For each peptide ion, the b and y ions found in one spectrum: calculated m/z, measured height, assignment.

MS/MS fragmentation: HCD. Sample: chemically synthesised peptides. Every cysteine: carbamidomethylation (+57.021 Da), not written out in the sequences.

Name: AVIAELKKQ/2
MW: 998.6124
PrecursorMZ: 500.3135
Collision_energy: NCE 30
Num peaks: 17
147.076 160 y1
171.113 749 b2
275.171 200 y2
284.197 270 b3
323.200 40 y5^2
355.234 70 b4
358.719 230 y6^2
403.266 150 y3
415.261 999 y7^2
464.795 100 y8^2
484.277 80 b5
516.350 220 y4
597.361 30 b6
645.393 340 y5
716.430 839 y6
829.514 559 y7
853.551 50 b8

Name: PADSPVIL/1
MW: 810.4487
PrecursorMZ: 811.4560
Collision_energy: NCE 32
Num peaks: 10
169.097 130 b2
245.186 240 y2
284.124 430 b3
344.254 20 y3
371.156 999 b4
441.307 380 y4
468.209 609 b5
528.339 40 y5
567.277 969 b6
680.361 380 b7

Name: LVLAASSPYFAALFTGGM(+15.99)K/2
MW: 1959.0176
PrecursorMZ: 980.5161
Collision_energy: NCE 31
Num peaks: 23
213.160 999 b2
294.148 40 y2
326.244 480 b3
351.170 30 y3
397.281 280 b4
408.191 250 y4
468.318 110 b5
509.239 240 y5
555.350 40 b6
642.382 20 b7
656.307 310 y6
659.829 80 y12^2
769.391 180 y7
840.428 200 y8
911.466 190 y9
1058.534 140 y10
1221.597 50 y11
1318.650 579 y12
1405.682 150 y13
1492.714 150 y14
1563.751 110 y15
1634.788 60 y16
1747.872 20 y17

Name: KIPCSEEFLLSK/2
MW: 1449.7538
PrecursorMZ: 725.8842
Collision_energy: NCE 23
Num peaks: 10
147.113 20 y1
234.145 50 y2
242.186 130 b2
347.229 20 y3
605.295 999 y10^2
661.837 120 y11^2
952.499 30 y8
1209.582 470 y10
1217.623 30 b10
1322.666 30 y11

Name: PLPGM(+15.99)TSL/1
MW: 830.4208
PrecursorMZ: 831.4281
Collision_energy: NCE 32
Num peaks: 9
211.144 70 b2
320.182 30 y3
365.218 20 b4
467.217 40 y4
512.254 40 b5
524.238 20 y5
613.301 10 b6
621.291 999 y6
734.375 70 y7

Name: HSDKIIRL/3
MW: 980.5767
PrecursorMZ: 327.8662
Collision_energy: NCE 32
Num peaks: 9
132.102 20 y1
225.098 330 b2
288.203 789 y2
291.156 20 b5^2
340.125 150 b3
401.287 999 y3
468.220 70 b4
514.371 260 y4
642.466 10 y5

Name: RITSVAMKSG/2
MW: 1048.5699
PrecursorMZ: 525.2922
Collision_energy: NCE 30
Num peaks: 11
163.071 120 y2
291.166 190 y3
314.692 20 b6^2
422.207 40 y4
444.260 30 b8^2
487.776 360 b9^2
493.244 40 y5
557.341 100 b5
628.378 430 b6
759.418 999 b7
887.513 130 b8

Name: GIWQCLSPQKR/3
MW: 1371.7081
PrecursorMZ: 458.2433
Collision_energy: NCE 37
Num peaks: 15
171.113 160 b2
175.119 450 y1
264.666 200 y4^2
303.214 90 y2
308.182 120 y5^2
364.724 20 y6^2
431.272 120 y3
444.740 90 y7^2
508.769 40 y8^2
528.325 999 y4
601.809 20 y9^2
615.357 779 y5
728.441 440 y6
888.472 749 y7
1016.531 120 y8

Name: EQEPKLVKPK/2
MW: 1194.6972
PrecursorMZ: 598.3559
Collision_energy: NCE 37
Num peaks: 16
147.113 180 y1
244.166 999 y2
258.108 300 b2
356.758 20 y6^2
372.261 210 y3
387.151 60 b3
405.284 130 y7^2
471.329 90 y4
533.835 20 y9^2
584.413 150 y5
712.508 70 y6
725.383 90 b6
809.561 380 y7
824.451 80 b7
938.603 80 y8
952.546 20 b8

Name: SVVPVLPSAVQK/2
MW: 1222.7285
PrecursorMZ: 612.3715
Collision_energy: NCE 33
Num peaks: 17
147.113 20 y1
187.108 619 b2
275.171 60 y2
286.176 80 b3
315.184 30 y6^2
371.727 40 y7^2
374.240 30 y3
383.229 10 b4
445.277 30 y4
469.787 260 y9^2
519.321 20 y10^2
532.309 30 y5
629.362 999 y6
742.446 490 y7
841.514 160 y8
938.567 749 y9
1037.635 30 y10

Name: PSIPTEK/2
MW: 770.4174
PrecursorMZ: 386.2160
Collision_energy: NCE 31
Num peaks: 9
147.113 200 y1
185.092 340 b2
276.155 130 y2
298.176 60 b3
377.203 130 y3
395.229 10 b4
474.256 999 y4
587.340 160 y5
674.372 340 y6

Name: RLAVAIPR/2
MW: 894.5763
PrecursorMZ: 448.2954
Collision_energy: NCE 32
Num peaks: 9
175.119 999 y1
272.172 309 y2
456.293 175 y4
511.335 731 b5
555.361 144 y5
624.419 917 b6
626.398 608 y6
721.472 165 b7
739.482 773 y7